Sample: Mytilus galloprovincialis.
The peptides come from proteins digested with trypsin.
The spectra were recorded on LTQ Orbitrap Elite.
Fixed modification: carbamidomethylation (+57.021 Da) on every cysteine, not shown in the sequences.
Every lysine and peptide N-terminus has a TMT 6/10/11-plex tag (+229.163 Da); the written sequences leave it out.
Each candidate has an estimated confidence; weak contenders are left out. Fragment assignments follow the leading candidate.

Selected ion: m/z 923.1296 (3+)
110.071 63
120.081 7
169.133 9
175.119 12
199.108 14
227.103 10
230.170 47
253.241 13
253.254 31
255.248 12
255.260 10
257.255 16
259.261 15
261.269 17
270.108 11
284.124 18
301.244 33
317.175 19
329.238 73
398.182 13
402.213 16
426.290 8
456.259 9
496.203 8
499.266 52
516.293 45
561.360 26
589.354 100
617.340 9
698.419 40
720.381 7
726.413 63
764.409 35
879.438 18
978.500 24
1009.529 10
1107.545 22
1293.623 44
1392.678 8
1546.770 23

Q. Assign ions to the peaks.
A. 110.071 is imm(H); 120.081 is imm(F); 175.119 is y1; 199.108 is int TP; 227.103 is int PE; 230.170 is intact tag; 270.108 is int GPD; 284.124 is int PEG; 301.244 is a1; 329.238 is b1; 398.182 is int PYH; 402.213 is y3-NH3; 426.290 is b2; 496.203 is int PEGPD; 499.266 is y4-NH3; 516.293 is y4; 561.360 is a3; 589.354 is b3; 617.340 is y5; 698.419 is a4; 726.413 is b4; 764.409 is y6; 879.438 is y7; 978.500 is y8; 1009.529 is b7; 1107.545 is y9; 1293.623 is y10; 1546.770 is y13

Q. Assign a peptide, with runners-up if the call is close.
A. {"VPYHPEGPDGPVWEVDFTPPFR": 0.99}

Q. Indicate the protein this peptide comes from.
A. Lysyl-tRNA synthetase, class II (MGAL_10B014535, A0A8B6DHK3), residues 99 to 120.